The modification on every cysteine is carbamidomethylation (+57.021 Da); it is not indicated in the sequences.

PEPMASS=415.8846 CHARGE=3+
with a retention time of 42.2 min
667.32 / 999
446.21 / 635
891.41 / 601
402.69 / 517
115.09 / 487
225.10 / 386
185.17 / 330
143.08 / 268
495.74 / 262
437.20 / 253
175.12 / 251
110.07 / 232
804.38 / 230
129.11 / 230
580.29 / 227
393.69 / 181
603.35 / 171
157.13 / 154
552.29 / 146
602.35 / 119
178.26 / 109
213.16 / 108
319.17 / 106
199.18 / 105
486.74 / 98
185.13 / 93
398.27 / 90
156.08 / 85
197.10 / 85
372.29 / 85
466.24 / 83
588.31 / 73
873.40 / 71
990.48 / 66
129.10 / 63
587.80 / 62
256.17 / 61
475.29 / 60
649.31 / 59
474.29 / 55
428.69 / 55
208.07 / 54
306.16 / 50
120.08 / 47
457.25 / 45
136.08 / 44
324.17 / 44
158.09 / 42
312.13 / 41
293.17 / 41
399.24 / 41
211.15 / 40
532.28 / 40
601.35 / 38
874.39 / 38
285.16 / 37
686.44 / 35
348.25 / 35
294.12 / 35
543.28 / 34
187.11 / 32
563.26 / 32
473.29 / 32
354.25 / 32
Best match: AALVSHSNFGSR
Reliability: very strong
Monoisotopic mass: 1244.6262 Da | Precursor mass error: +4.6 ppm | Share of listed intensity explained: 81% | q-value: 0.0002 | Source protein: Malate dehydrogenase (Oxaloacetate decarboxylating) (NADP+) protein (dme, Q2K7Q1) | Species: Rhizobium etli | Measured neutral mass: 1244.632 Da
Annotation:
m/z 667.32: y6
m/z 446.21: y8++
m/z 891.41: y8
m/z 402.69: y7++
m/z 115.09: a2
m/z 225.10: SH internal
m/z 185.17: LV-CO internal
m/z 143.08: b2
m/z 495.74: y9++
m/z 437.20: y8-H2O++
m/z 175.12: y1
m/z 110.07: immonium H
m/z 804.38: y7
m/z 580.29: y5
m/z 393.69: y7-H2O++
m/z 157.13: AL-CO internal
m/z 552.29: y10++
m/z 213.16: LV internal
m/z 319.17: y3
m/z 486.74: y9-H2O++
m/z 185.13: AL internal
m/z 197.10: SH-CO internal
m/z 466.24: y4
m/z 588.31: y11++ M+1
m/z 873.40: y8-H2O
m/z 990.48: y9
m/z 587.80: y11++
m/z 256.17: b3
m/z 649.31: y6-H2O
m/z 306.16: VSH-H2O internal
m/z 120.08: immonium F
m/z 324.17: VSH internal
m/z 158.09: y1-NH3
m/z 312.13: SHS internal
m/z 874.39: y8-NH3
m/z 294.12: SHS-H2O internal
m/z 543.28: y10-H2O++
m/z 187.11: VS internal
m/z 563.26: y5-NH3

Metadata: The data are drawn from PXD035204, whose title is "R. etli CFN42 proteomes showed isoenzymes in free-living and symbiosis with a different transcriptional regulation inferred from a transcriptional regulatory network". Source species: Rhizobium etli CFN 42. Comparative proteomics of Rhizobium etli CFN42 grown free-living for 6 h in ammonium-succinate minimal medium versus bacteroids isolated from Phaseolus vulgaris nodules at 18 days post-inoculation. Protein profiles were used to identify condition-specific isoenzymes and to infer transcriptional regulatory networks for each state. Experimental condition: strain: CFN42; material: bacteroids from root nodules; setting: symbiosis with Phaseolus vulgaris; time: 18 days post-inoculation. The protein sample was treated with trypsin for digestion. The instrument was LTQ, and the fragmentation method was HCD.